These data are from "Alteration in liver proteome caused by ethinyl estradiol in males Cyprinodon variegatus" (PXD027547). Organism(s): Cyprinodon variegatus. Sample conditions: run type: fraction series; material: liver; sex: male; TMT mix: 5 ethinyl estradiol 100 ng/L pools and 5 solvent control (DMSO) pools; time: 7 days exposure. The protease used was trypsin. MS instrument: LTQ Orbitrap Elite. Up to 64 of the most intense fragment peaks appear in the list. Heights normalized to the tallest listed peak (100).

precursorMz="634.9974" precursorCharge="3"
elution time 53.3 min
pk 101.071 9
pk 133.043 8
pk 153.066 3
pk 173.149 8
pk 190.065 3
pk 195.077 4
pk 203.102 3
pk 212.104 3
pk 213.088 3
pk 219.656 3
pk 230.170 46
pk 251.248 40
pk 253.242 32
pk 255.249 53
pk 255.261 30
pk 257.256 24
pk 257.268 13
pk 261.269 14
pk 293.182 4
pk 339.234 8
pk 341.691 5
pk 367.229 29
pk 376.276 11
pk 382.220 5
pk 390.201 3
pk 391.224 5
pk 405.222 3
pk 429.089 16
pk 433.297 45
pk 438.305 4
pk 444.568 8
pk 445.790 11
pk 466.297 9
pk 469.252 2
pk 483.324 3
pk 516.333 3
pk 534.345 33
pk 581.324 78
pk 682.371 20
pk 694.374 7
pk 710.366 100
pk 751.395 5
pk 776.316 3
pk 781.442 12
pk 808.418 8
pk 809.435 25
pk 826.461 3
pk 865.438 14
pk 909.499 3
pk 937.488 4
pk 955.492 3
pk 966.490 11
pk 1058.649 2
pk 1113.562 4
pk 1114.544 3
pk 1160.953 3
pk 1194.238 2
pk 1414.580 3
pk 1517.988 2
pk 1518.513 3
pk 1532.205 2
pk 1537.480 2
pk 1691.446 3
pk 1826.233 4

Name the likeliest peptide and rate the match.
#1 (tmt)-HVDEVQTGGGC(cam)TGK(tmt) 99%

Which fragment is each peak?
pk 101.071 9 [imm(Q)]
pk 133.043 8 [imm(C(cam))]
pk 153.066 3 [?]
pk 173.149 8 [?]
pk 190.065 3 [?]
pk 195.077 4 [?]
pk 203.102 3 [?]
pk 212.104 3 [?]
pk 213.088 3 [?]
pk 219.656 3 [?]
pk 230.170 46 [whole tag]
pk 251.248 40 [?]
pk 253.242 32 [?]
pk 255.249 53 [?]
pk 255.261 30 [?]
pk 257.256 24 [?]
pk 257.268 13 [?]
pk 261.269 14 [?]
pk 293.182 4 [?]
pk 339.234 8 [a1]
pk 341.691 5 [?]
pk 367.229 29 [b1]
pk 376.276 11 [y1]
pk 382.220 5 [?]
pk 390.201 3 [?]
pk 391.224 5 [?]
pk 405.222 3 [b5(2+)]
pk 429.089 16 [?]
pk 433.297 45 [y2]
pk 438.305 4 [a2]
pk 444.568 8 [?]
pk 445.790 11 [?]
pk 466.297 9 [b2]
pk 469.252 2 [b6(2+)]
pk 483.324 3 [?]
pk 516.333 3 [y3-H2O]
pk 534.345 33 [y3]
pk 581.324 78 [b3]
pk 682.371 20 [a4]
pk 694.374 7 [y4]
pk 710.366 100 [b4]
pk 751.395 5 [y5]
pk 776.316 3 [?]
pk 781.442 12 [a5]
pk 808.418 8 [y6]
pk 809.435 25 [b5]
pk 826.461 3 [?]
pk 865.438 14 [y7]
pk 909.499 3 [a6]
pk 937.488 4 [b6]
pk 955.492 3 [?]
pk 966.490 11 [y8]
pk 1058.649 2 [?]
pk 1113.562 4 [?]
pk 1114.544 3 [?]
pk 1160.953 3 [?]
pk 1194.238 2 [?]
pk 1414.580 3 [?]
pk 1517.988 2 [?]
pk 1518.513 3 [?]
pk 1532.205 2 [?]
pk 1537.480 2 [?]
pk 1691.446 3 [?]
pk 1826.233 4 [?]

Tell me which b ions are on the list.
b1, b2, b3, b4, b5 and b6.

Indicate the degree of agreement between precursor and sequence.
Theoretical m/z 634.9963; mass error +1.7 ppm.

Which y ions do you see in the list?
y1, y2, y3, y4, y5, y6, y7 and y8.